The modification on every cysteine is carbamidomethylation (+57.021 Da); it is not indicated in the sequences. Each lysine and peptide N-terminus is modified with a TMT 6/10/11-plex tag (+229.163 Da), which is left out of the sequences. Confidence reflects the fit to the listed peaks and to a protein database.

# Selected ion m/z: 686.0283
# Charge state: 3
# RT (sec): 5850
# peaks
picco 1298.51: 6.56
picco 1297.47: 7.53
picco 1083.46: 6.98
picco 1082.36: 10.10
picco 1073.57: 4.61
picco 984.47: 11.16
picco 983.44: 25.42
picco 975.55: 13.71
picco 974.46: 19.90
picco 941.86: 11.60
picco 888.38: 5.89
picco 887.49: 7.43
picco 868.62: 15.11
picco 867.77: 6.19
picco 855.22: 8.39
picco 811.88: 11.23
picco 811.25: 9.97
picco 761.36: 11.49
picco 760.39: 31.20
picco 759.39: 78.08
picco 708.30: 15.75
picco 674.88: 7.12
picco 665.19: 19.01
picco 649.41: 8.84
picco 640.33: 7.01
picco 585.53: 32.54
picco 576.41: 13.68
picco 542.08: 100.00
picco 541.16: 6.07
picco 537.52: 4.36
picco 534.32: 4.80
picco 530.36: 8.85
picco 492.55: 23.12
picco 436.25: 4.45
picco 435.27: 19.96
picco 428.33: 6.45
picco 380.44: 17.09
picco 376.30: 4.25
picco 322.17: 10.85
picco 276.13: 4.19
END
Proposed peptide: EGYEFQVSQPQVIFR 0.99
Modifications: only the fixed ones; Chemical formula: C92[13C]4H143N22[15N]O27; Calculated monoisotopic mass: 2055.0628 Da; Matched intensity: 82%; Backbone bonds with an ion: 10 of 14; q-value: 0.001; Observed mass: 2055.063 Da
Identified fragments:
322.17 → y2
380.44 → y6++
428.33 → b5++
435.27 → y3
436.25 → y3 M+1
534.32 → y4
537.52 → y9++
542.08 → b7++
576.41 → b8-H2O++
585.53 → b8++
640.33 → b9-H2O++
649.41 → b9++
674.88 → y11++
708.30 → b4
759.39 → y6
760.39 → y6 M+1
811.25 → b12++
855.22 → b5
867.77 → b13++
887.49 → y7
941.86 → b14++
974.46 → y8
975.55 → y8 M+1
983.44 → b6
984.47 → b6 M+1
1073.57 → y9
1082.36 → b7
1083.46 → b7 M+1
1297.47 → b9
1298.51 → b9 M+1

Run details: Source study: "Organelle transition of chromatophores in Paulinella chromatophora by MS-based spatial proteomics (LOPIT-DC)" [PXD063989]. The material is from Paulinella chromatophora. Sample details: material: cells; channels: 10 differential centrifugation fractions plus whole cell lysate. Enzymatic digestion was performed using trypsin. Note that the data were acquired on Orbitrap Fusion Lumos with CID fragmentation. The fragment scans are low resolution (about ±0.5 m/z).